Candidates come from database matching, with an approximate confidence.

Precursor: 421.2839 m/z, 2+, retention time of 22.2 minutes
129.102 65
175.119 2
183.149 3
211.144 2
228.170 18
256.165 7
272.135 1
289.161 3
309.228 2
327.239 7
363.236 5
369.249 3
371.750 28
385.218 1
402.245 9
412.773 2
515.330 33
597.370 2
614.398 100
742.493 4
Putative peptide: VKVLLNR 0.99
Calculated monoisotopic mass: 840.5545 Da
Intensity explained: 74%
Backbone bonds with an ion: 6 of 6
Neutral mass: 840.553 Da
Fragment assignments: 175.119 = y1, 211.144 = b2-17, 228.170 = b2, 272.135 = y2-17, 289.161 = y2, 309.228 = b3-18, 327.239 = b3, 363.236 = y6-17^2, 371.750 = y6^2, 385.218 = y3-17, 402.245 = y3, 412.773 = precursor-17^2, 515.330 = y4, 597.370 = y5-17, 614.398 = y5, 742.493 = y6

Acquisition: Experimental condition: run type: standard. Ion dissociation was performed by HCD. Source: synthetic peptides.